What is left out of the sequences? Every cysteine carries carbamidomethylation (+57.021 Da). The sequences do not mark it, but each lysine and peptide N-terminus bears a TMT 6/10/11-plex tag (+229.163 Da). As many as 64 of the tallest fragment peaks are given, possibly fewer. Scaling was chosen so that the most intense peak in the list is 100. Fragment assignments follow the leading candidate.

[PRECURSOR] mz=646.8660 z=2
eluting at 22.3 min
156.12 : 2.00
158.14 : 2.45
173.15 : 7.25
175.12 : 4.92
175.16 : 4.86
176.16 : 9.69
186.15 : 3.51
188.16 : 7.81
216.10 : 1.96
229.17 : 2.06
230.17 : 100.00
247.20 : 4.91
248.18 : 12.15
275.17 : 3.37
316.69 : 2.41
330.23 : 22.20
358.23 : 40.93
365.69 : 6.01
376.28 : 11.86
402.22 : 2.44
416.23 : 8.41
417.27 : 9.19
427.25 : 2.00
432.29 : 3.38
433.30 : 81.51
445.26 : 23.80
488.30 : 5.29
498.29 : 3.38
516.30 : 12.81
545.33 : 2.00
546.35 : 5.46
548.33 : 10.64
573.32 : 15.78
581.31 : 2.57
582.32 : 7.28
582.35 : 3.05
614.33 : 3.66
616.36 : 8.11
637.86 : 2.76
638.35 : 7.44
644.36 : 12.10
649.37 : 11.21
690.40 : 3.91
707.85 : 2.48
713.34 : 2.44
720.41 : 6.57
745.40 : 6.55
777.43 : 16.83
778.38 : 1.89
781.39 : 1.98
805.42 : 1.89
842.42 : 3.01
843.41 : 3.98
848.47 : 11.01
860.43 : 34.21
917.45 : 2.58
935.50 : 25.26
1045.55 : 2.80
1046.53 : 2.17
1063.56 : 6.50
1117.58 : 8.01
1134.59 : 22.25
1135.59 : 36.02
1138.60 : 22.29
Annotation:
216.10 → internal GSA
230.17 → tag ion
330.23 → a2+
358.23 → b2+
376.28 → y1+
416.23 → y6-NH3++
417.27 → a3+
427.25 → b3-H2O+
433.30 → y2+
445.26 → b3+
488.30 → a4+
498.29 → b4-H2O+
516.30 → b4+
637.86 → precursor-H2O++
638.35 → precursor-NH3++
690.40 → y4+
777.43 → y5+
842.42 → b7-H2O+
843.41 → b7-NH3+
848.47 → y6+
860.43 → b7+
917.45 → b8+
935.50 → y7+
Best match: AGSASEQGK (0.65); AGSSAEQGK (0.05)
The order of two neighbouring residues is in doubt.
Measured neutral mass: 1291.717 Da

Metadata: The sample was taken from Mus musculus. Proteins were digested with trypsin. Instrument for these spectra: Orbitrap Fusion Lumos.